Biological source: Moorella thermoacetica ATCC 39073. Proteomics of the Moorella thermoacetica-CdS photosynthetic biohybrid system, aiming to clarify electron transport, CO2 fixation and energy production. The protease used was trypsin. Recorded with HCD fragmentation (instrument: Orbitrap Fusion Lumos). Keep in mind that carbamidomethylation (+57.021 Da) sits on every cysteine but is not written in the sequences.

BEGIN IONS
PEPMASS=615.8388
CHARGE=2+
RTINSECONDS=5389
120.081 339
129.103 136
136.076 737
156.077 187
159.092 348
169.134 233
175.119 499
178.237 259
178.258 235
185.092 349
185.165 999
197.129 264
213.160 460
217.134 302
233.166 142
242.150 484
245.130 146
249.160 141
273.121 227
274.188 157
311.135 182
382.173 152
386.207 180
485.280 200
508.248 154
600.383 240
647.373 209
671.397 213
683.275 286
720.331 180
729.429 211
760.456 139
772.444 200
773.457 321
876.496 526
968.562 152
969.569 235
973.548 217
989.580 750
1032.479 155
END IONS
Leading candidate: WAEAFAIGPLR
Posterior probability: 90%
Mods: none
Formula: C59H87N15O14
Theoretical neutral mass: 1229.6557 Da
Precursor mass error: +6.0 ppm
Bonds covered: 3 of 10
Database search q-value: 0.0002
Observed mass: 1229.663 Da
Stretches of unproven order: W1-A2, E3-A4, F5-L10
Peak annotations:
m/z 120.081: imm F
m/z 159.092: imm W
m/z 175.119: y1
m/z 773.457: y7
m/z 973.548: y9
Likely also present: IQIFEGVVIGR [z=2] - b2 242.150, y6 600.383, y7 729.429, y8 876.496, y9 989.580